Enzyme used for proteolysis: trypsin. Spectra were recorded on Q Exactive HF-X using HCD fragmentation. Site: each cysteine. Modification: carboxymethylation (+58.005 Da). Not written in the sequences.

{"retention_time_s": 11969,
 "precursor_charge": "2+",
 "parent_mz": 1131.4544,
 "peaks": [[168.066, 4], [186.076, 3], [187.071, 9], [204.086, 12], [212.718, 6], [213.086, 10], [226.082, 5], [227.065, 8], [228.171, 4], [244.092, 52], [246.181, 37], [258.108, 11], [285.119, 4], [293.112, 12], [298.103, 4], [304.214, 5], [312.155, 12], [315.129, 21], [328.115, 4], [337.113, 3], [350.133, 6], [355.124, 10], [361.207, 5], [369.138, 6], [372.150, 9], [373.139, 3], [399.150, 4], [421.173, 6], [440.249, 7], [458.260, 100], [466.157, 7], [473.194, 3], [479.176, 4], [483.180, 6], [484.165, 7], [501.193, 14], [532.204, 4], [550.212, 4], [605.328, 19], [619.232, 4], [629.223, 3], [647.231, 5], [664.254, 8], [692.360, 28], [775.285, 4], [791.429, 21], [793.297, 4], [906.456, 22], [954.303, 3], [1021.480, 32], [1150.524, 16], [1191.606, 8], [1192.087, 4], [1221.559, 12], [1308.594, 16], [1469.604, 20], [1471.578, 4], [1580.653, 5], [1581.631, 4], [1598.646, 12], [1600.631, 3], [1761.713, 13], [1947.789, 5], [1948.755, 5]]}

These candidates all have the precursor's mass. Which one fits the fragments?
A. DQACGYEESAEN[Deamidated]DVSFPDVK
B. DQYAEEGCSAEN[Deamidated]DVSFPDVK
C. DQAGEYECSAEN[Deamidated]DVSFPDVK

(C)

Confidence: 0.99
Assigned peaks: int. GE at 187.071; int. PD at 213.086; b2-H2O at 226.082; b2-NH3 at 227.065; y2-H2O at 228.171; b2 at 244.092; y2 at 246.181; int. AGE at 258.108; int. EY at 293.112; b3-NH3 at 298.103; int. PDV at 312.155; b3 at 315.129; int. GEY at 350.133; b4-NH3 at 355.124; y3 at 361.207; b4 at 372.150; int. AGEY at 421.173; y4-H2O at 440.249; y4 at 458.260; int. GEYE at 479.176; b5-H2O at 483.180; b5-NH3 at 484.165; b5 at 501.193; y5 at 605.328; b6-NH3 at 647.231; b6 at 664.254; y6 at 692.360; b7-H2O at 775.285; y7 at 791.429; b7 at 793.297; y8 at 906.456; y9 at 1021.480; y10 at 1150.524; y11 at 1221.559; y12 at 1308.594; y13 at 1469.604; y14-NH3 at 1581.631; y14 at 1598.646; y15 at 1761.713; y17 at 1947.789